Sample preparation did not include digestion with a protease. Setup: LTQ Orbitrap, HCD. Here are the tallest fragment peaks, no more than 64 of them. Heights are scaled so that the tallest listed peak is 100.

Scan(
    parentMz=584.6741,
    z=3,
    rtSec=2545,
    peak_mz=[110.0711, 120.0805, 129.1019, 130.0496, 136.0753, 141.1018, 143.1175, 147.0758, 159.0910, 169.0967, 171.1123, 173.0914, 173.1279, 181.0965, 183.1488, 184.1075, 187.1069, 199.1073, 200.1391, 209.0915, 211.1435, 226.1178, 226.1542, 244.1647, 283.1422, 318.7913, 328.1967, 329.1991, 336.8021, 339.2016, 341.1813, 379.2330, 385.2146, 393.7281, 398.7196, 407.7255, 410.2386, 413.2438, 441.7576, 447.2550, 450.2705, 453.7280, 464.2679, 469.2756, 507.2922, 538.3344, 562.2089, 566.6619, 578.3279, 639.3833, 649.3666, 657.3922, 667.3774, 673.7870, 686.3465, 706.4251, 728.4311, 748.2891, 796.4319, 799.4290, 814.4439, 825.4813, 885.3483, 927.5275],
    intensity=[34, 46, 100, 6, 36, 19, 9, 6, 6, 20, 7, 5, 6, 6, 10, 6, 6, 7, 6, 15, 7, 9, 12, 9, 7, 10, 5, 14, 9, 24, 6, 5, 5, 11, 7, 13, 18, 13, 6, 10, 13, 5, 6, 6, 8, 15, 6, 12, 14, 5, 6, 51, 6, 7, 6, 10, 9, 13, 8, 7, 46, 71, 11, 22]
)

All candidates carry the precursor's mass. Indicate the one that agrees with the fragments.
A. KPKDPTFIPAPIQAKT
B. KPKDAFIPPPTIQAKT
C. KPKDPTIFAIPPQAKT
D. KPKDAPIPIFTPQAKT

A, KPKDPTFIPAPIQAKT. Matches (b and y ions) = 13 for A, 3 for B, 8 for C and 3 for D.

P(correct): 99%
Peak identities:
mz,ion
120.08,F immonium
226.15,b2
328.20,internal QAK
329.20,y6(2+)
339.20,internal PIQ
341.18,internal PKD
379.23,internal IPAP
398.72,b7-H2O(2+)
407.73,b7(2+)
410.24,internal APIQ
413.24,y8(2+)
447.26,y4
464.27,b8(2+)
469.28,b4
507.29,internal PAPIQ
538.33,internal PIQAK
578.33,internal PAPIQA
639.38,y6-H2O
649.37,b6-H2O
657.39,y6
667.38,b6
686.35,internal PKDPTF
728.43,y7
796.43,b7-H2O
814.44,b7
825.48,y8
927.53,b8